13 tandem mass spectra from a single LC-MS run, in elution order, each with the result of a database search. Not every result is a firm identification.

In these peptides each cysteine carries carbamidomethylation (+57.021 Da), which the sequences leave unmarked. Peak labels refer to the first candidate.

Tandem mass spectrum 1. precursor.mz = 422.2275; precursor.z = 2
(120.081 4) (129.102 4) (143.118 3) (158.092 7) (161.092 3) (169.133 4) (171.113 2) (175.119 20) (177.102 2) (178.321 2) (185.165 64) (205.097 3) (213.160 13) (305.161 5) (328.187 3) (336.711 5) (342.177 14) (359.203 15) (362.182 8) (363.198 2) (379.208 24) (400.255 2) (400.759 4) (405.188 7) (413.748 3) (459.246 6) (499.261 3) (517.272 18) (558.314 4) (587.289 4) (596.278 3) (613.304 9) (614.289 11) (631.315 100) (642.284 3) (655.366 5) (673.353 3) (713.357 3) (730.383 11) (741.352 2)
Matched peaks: 120.081 Imm-F; 158.092 y1-NH3; 161.092 a2; 175.119 y1; 328.187 y5++; 459.246 y3; 558.314 y4; 655.366 y5
Proposed sequence: TSPVFHR
How sure: medium, 70%

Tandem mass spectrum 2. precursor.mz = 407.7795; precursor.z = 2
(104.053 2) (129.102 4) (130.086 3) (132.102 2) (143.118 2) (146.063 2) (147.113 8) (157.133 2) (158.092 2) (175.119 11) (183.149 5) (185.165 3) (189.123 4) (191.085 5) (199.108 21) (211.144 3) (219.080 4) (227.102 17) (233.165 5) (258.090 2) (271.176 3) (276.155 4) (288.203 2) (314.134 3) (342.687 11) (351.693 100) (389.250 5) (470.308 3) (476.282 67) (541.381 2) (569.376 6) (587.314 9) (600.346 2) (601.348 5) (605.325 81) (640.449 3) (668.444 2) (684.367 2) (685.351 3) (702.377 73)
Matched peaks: -
Proposed sequence: unknown

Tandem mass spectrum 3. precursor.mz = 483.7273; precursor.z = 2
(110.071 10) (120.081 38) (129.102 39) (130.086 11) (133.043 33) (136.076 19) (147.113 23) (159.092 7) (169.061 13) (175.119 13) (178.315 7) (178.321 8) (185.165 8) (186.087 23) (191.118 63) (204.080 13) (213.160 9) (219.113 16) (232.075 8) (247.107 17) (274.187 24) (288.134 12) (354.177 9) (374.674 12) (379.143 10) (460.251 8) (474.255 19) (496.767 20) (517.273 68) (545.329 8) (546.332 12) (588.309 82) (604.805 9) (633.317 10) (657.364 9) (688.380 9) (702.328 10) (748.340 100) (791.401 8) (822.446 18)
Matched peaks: 120.081 Imm-F; 133.043 Imm-C(cam); 175.119 y1; 186.087 int. AGG; 191.118 a2; 204.080 int. CA-CO; 219.113 b2; 232.075 int. CA; 274.187 y2; 374.674 y7++; 379.143 b3; 460.251 y4; 517.273 y5; 588.309 y6; 748.340 y7
Proposed sequence: AFCAGGEVR
How sure: fairly high, 95%
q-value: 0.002
Order not fixed by the main ion series: A1-F2, G6-E7

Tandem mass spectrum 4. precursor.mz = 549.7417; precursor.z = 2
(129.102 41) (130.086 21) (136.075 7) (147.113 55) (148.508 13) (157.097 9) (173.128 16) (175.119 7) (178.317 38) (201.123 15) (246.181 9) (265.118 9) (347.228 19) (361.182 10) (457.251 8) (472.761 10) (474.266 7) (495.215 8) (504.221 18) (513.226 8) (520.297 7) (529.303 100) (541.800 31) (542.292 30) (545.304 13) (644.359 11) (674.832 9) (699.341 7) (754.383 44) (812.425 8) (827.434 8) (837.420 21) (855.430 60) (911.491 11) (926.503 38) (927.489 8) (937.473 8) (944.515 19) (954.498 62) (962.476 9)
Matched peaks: -
Proposed sequence: unknown

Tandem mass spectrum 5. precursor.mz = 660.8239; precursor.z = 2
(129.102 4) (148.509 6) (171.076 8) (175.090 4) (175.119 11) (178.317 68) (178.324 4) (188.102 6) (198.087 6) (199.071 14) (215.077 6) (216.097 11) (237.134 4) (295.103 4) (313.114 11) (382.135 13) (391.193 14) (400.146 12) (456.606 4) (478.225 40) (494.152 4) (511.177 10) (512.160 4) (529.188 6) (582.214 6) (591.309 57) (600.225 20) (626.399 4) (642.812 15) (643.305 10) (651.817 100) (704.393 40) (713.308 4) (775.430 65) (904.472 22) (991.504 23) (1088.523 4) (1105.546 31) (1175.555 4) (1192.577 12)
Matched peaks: -
Proposed sequence: not identified

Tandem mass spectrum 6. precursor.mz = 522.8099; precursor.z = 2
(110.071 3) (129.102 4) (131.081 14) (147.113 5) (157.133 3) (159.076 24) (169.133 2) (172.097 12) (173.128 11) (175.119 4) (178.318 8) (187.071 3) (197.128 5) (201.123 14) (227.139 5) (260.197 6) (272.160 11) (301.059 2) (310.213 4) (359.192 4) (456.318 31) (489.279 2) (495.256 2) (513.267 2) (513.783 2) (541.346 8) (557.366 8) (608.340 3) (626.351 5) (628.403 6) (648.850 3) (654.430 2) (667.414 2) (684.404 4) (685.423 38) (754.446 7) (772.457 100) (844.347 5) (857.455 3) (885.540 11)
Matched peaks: -
Proposed sequence: not identified
Some peaks fit a peptide that may have been co-isolated: SAISGATPVLK [z=2] - 147.113 y1; 159.076 b2; 260.197 y2; 272.160 b3; 359.192 b4; 456.318 y4; 557.366 y5; 628.403 y6; 685.423 y7; 772.457 y8; 885.540 y9

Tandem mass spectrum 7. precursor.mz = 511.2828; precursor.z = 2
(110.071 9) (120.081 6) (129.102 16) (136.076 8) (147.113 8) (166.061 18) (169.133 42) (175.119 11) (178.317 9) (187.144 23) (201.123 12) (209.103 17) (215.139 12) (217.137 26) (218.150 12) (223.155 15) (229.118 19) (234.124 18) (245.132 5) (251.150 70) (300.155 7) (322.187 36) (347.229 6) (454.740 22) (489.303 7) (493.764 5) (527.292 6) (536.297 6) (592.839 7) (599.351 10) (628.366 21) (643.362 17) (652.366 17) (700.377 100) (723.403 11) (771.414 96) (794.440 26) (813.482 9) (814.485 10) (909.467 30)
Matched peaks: 110.071 Imm-H; 175.119 y1; 209.103 int. HA; 223.155 a2; 251.150 b2; 322.187 b3; 454.740 y7++; 700.377 y5; 771.414 y6
Proposed sequence: LHAPWIER
How sure: low, 40%
Could also be: LHAPWLER (low, 40%)
These differ only by I and L, which have the same mass.
Likely interfering peptide: IDAAYAASLK [z=2] - 147.113 y1; 229.118 b2; 300.155 b3; 347.229 y3; 489.303 y5; 652.366 y6; 723.403 y7; 794.440 y8; 909.467 y9

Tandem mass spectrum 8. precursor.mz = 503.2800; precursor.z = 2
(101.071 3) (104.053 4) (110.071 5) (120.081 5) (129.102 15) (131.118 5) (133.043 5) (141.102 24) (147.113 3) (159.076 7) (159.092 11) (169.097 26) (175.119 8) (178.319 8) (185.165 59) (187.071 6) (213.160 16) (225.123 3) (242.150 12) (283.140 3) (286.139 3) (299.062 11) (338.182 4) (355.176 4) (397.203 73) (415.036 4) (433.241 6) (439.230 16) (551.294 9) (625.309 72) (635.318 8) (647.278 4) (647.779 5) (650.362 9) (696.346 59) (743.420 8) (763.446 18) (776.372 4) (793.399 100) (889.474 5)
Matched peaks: 141.102 int. PA-CO; 159.092 Imm-W; 169.097 int. PA; 175.119 y1; 185.165 a2; 213.160 b2; 338.182 y2; 355.176 int. PAW; 397.203 y6++; 439.230 y3; 625.309 y4; 650.362 b6-H2O; 696.346 y5; 776.372 y6-NH3; 793.399 y6
Proposed sequence: LVPAWTYR
How sure: high, 98%
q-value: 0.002
Order not fixed by the main ion series: L1-V2

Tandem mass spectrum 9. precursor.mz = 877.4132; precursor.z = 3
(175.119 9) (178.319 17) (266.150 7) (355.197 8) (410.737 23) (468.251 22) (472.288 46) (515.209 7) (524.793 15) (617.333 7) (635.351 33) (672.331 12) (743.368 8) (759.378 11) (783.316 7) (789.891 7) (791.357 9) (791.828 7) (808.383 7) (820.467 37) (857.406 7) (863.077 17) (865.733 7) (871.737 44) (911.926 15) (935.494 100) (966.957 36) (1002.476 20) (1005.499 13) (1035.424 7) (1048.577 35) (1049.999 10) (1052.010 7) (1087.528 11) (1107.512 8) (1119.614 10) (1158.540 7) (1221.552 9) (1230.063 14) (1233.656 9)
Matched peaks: -
Proposed sequence: no peptide assigned

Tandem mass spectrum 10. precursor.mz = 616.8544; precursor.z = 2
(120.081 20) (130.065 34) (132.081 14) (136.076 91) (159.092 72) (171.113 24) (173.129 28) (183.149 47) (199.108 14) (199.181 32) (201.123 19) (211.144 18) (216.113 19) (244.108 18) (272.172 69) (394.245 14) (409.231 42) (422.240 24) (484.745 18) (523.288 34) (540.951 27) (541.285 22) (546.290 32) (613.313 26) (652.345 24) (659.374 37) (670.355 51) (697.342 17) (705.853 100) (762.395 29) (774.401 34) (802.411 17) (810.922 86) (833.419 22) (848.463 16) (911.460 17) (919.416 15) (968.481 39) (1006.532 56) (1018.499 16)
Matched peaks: 120.081 Imm-F; 199.181 a2; 848.463 y7; 1006.532 y9
Proposed sequence: LIGTFIENGLR
How sure: low, 60%
Likely interfering peptide: TPPAGVFYQGWSATPIANGSLGHDIHHPR [z=5] - 199.108 b2; 272.172 y2; 409.231 y3; 523.288 b6; 546.290 y4; 659.374 y5; 670.355 b7; 774.401 y6; 833.419 b8; 911.460 y7; 968.481 y8; 1018.499 b10

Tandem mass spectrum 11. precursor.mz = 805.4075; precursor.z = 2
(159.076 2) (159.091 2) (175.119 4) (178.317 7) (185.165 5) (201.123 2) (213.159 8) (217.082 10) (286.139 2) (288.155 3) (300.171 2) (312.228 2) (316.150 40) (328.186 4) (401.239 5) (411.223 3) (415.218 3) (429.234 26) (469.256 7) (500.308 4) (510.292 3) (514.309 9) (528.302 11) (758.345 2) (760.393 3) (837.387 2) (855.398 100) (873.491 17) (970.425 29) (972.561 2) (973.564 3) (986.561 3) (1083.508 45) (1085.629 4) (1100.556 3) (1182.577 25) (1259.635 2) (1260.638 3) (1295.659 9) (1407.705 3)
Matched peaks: -
Proposed sequence: no confident match
Some peaks fit a peptide that may have been co-isolated: TDVLVLDPSSDFFR [z=2] - 175.119 y1; 217.082 b2; 316.150 b3; 429.234 b4; 469.256 y3; 528.302 b5; 758.345 y6; 855.398 y7; 970.425 y8; 1083.508 y9; 1182.577 y10; 1295.659 y11

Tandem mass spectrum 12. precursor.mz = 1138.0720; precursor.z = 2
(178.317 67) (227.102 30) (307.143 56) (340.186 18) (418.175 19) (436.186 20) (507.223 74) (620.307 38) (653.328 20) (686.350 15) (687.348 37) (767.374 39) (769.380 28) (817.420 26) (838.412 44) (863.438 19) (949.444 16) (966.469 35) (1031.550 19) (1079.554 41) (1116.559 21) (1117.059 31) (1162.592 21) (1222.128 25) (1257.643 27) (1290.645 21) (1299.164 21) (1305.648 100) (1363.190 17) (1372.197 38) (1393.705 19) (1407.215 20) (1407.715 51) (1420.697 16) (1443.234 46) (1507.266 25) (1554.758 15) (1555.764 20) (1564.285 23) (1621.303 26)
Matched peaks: -
Proposed sequence: no reliable match

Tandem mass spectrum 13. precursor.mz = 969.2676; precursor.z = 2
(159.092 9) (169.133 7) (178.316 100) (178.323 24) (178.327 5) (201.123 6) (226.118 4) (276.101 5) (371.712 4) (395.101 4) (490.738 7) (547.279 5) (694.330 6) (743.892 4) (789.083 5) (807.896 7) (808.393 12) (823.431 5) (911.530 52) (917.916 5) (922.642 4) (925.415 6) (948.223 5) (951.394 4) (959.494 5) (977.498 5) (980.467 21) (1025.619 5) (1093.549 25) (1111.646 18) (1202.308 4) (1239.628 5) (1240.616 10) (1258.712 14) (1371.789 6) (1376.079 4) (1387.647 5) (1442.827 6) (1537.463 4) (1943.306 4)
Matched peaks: -
Proposed sequence: no confident match

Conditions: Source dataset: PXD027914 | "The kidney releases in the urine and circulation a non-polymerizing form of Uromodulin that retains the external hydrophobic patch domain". Conditions of this sample: organism: Homo sapiens; method: Orbitrap Fusion Lumos, trypsin digest, EThcD. Digested with trypsin. Precursors were fragmented using HCD.